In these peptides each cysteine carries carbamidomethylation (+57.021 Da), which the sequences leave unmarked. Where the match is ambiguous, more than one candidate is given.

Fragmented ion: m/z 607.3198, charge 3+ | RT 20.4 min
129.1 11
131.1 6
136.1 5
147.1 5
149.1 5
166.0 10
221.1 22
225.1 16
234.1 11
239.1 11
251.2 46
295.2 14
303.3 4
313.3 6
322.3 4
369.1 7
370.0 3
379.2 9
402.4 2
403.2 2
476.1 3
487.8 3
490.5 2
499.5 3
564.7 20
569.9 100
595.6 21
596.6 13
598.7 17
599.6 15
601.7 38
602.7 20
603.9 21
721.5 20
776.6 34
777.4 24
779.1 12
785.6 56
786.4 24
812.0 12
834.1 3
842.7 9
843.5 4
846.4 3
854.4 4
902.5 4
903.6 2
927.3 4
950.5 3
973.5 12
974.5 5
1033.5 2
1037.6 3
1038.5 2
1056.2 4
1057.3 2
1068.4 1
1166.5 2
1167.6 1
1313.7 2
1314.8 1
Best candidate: LHQQFESYKEQVRK (very high)
Modified residues: none; Molecular formula: C81H126N24O24; Precursor error: -0.1 ppm; Intensity explained: 48%; Bond coverage: 11 of 13; Precursor neutral mass: 1818.938 Da
Interpreted peaks: 147.1 (y1), 303.3 (y2), 402.4 (y3), 950.5 (y7), 476.1 (y7²⁺), 1037.6 (y8), 1166.5 (y9), 1313.7 (y10), 721.5 (y11²⁺), 785.6 (y12²⁺), 569.9 (y13³⁺), 251.2 (b2), 379.2 (b3), 1033.5 (b8), 129.1 (y1-H2O), 776.6 (y12-H2O²⁺), 601.7 (precursor-H2O³⁺), 136.1 (immonium Y), 1038.5 (y8 M+1), 1167.6 (y9 M+1), 1314.8 (y10 M+1)

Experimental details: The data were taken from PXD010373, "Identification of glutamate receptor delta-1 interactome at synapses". Sample source (organism): Mus musculus. The sample: strain: Swiss; material: brain synaptic membrane fraction; time: postnatal day 15; extract: immunoprecipitation, on-bead tryptic digest. Peptides were produced with trypsin as the protease. Acquisition details: instrument Orbitrap Fusion Lumos, fragmentation HCD. Fragment tolerance: 0.5 m/z.